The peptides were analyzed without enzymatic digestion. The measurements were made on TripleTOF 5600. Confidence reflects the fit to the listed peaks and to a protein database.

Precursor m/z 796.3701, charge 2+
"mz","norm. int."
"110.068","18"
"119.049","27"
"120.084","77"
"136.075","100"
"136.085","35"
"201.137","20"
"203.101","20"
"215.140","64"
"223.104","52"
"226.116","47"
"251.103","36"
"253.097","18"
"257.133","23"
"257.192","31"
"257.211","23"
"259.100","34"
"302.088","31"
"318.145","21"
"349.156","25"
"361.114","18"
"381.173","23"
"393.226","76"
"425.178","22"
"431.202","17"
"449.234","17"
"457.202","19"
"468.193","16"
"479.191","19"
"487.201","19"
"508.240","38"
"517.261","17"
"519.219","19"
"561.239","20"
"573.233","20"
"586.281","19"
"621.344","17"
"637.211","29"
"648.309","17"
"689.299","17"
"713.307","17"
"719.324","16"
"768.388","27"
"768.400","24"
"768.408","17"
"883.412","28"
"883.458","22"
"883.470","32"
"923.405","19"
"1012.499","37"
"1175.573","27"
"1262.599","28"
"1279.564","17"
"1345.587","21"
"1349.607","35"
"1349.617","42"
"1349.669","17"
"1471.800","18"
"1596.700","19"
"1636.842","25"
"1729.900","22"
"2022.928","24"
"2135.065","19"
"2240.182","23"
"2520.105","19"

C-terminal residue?
Phenylalanine [F].

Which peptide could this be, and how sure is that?
ELSSYEDFLDARF
Confidence: 99%

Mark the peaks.
immonium Y = 136.075; y(3) = 393.226; a(2) = 215.140; y(4) = 508.240; y(8) = 1012.499; y(11) = 1349.607; y(7) = 883.412; y(10) = 1262.599; y(9) = 1175.573; y(6) = 768.400; y(5) = 621.344

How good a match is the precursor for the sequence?
The theoretical value, m/z 796.3674, yields a relative error of +3.4 ppm.

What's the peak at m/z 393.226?
The annotation at m/z 393.226 is y(3), which stands for the last 3 residues (ARF), charge 1+.

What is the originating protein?
Leucyl-cystinyl aminopeptidase (LNPEP, Q9UIQ6), residues 504 to 516.

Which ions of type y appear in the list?
y3, y4, y5, y6, y7, y8, y9, y10 and y11.